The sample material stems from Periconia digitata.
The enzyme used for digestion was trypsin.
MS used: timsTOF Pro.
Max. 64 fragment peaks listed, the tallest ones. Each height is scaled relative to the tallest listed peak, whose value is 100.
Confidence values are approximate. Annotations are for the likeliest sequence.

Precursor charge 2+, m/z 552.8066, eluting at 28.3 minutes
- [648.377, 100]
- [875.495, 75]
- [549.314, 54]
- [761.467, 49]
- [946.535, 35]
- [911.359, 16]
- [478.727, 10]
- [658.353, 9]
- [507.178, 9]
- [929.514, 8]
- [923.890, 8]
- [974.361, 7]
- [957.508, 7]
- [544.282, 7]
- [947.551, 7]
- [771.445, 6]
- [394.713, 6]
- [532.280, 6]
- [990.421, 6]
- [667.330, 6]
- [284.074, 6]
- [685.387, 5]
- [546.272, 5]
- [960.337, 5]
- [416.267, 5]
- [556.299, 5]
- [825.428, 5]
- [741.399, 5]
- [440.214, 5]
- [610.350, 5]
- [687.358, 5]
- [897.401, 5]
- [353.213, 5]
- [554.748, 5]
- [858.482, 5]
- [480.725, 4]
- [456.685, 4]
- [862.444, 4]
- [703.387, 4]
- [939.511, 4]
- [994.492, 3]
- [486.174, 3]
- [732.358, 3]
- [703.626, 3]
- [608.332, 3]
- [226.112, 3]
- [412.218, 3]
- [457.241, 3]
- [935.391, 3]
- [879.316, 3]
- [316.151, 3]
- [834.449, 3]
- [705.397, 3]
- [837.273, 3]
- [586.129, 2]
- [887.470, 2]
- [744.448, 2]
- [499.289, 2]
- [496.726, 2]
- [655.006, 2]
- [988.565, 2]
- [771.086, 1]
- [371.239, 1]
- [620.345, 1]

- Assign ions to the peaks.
  549.314 (y4), 648.377 (y5 +V), 761.467 (y6 +I), 875.495 (y7 +N), 946.535 (y8 +A), 457.241 (b5), 556.299 (b6 +V), 532.280 (y4-NH3), 744.448 (y6-NH3), 858.482 (y7-NH3), 929.514 (y8-NH3), 440.214 (b5-NH3), 667.330 (b7-NH3)

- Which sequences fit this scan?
  SAANIVQVFR
Conf.: secure, 99%
Alternatives: -